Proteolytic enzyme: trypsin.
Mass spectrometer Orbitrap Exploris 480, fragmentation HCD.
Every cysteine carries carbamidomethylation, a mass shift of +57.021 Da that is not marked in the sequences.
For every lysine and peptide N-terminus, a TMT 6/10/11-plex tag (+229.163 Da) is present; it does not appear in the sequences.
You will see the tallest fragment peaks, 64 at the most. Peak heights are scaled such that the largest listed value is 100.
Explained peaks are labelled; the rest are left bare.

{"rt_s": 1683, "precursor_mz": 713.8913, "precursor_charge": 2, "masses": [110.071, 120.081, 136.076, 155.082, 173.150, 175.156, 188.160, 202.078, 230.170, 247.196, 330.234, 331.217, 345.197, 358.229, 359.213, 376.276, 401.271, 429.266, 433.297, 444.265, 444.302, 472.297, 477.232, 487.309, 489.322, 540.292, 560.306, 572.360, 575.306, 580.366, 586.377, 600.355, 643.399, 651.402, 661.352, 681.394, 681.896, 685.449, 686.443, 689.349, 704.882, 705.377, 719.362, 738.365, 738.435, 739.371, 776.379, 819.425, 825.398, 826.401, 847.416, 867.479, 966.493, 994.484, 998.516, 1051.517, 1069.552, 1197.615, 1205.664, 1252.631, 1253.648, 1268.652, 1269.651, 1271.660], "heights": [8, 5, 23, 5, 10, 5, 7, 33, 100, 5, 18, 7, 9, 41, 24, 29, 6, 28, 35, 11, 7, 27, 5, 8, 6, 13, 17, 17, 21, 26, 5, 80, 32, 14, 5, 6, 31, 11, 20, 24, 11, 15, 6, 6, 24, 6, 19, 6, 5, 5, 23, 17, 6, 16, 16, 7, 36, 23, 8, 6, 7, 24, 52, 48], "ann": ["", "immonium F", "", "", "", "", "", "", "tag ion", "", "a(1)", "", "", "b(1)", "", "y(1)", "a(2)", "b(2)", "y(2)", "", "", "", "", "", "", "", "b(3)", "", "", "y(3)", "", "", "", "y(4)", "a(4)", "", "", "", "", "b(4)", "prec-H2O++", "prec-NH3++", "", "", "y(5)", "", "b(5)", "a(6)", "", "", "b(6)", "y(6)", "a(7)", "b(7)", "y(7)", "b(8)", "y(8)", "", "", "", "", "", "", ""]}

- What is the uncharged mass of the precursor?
  Using (m/z − 1.00728) × 2, the mass is 1425.768 Da.

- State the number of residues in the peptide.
  The peptide is 9 residues long.

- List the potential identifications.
  QAMESAFGK [99%]

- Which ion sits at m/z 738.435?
  The ion observed at m/z 738.435 is y(5). It represents the last 5 residues (SAFGK), charge 1+.